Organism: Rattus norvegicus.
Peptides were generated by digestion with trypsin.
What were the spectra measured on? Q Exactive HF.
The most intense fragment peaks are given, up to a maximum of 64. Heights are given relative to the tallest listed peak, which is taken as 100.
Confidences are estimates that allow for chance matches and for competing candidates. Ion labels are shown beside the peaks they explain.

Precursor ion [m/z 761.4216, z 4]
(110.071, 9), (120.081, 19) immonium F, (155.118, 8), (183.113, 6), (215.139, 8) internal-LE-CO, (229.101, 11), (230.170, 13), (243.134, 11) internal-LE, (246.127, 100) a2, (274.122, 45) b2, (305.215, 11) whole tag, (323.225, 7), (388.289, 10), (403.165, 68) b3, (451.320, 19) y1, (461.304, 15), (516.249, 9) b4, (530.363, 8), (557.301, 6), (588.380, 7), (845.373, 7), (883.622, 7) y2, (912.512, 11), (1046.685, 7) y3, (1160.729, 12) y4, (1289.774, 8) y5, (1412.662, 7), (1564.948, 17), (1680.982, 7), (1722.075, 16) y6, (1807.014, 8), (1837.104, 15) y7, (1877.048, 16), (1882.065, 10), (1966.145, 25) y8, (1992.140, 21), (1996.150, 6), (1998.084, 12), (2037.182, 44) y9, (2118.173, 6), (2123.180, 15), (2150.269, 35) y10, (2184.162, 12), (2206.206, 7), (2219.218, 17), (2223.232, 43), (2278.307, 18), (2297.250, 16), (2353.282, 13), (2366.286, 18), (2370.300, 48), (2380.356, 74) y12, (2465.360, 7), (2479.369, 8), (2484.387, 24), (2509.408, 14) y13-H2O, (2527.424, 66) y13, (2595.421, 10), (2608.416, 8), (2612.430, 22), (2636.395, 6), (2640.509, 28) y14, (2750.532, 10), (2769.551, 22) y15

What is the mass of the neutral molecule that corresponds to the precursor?
With 1.00728 as the proton mass, (m/z − 1.00728) × 4 = 3041.657 Da.

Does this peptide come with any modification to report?
Yes. Present: carbamidomethylation on C1, a TMTpro tag on K12, a TMTpro tag on K16 and a TMTpro tag on K17.

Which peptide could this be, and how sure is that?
{"C[+57.0215]LELFTELAEDK[+304.2071]ENYK[+304.2071]K[+304.2071]": 0.99}

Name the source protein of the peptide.
Heat shock protein HSP 90-alpha (Hsp90aa1, P82995), residues 421 to 437 (not unique: other genes encoding it, 2).

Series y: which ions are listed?
y1, y2, y3, y4, y5, y6, y7, y8, y9, y10, y12, y13, y14 and y15.

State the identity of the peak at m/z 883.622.
Ion y2 is the peak at m/z 883.622: the last 2 residues (KK), charge 1+.